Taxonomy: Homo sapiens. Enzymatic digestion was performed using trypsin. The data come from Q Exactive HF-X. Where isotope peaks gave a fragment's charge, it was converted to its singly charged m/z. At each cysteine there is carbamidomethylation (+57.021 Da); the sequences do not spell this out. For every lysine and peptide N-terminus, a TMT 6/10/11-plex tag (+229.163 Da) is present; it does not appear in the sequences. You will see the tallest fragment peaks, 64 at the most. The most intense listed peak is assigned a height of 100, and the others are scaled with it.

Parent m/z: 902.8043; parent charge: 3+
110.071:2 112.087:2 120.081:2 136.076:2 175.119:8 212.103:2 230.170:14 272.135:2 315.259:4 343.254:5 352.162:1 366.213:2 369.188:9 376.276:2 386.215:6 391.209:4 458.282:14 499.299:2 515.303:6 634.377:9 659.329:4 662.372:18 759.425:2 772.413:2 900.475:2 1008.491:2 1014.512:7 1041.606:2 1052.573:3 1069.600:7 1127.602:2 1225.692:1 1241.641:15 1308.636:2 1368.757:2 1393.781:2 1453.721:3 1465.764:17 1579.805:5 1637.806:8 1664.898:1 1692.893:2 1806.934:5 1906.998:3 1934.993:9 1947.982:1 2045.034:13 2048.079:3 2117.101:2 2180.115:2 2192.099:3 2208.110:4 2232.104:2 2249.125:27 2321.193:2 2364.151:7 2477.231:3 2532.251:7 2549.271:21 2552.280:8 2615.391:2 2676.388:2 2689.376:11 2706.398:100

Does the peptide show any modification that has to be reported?
Nope.

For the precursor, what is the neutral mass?
It is 2705.391 Da, since (m/z − 1.00728) × 3 gives that value.

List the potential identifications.
LDGFPPGRPSPDNLNQICLPNR, 99%

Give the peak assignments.
y1 +R 175.119 | y3 +PN 386.215 | y4 +L 499.299 | y5 +C 659.329 | y6 +I 772.413 | y7 +Q 900.475 | y8 +N 1014.512 | y9 +L 1127.602 | y10 +N 1241.641 | y12 +PD 1453.721 | y14 +PS 1637.806 | y17 +PGR 1947.982 | y18 +P 2045.034 | y19 +F 2192.099 | y20 +G 2249.125 | y21 +D 2364.151 | b1 +L 343.254 | b2 +D 458.282 | b3 +G 515.303 | b4 +F 662.372 | b5 +P 759.425 | b8 +PGR 1069.600 | b12 1465.764 | b13 +N 1579.805 | b14 +L 1692.893 | b15 +N 1806.934 | b16 +Q 1934.993 | b17 +I 2048.079 | b18 +C 2208.110 | b19 +L 2321.193 | y2-NH3 272.135 | y3-NH3 369.188 | y20-NH3 2232.104 | b8-NH3 1052.573 | a1 315.259 | a4 634.377 | a8 1041.606 | a14 1664.898 | a16 1906.998 | a18 2180.115 | parent 2706.398 | int PN 212.103 | imm(R-NH3) 112.087 | imm(F) 120.081 | intact tag 230.170

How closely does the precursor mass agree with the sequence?
Error 0.0 ppm vs. calculated m/z 902.8043.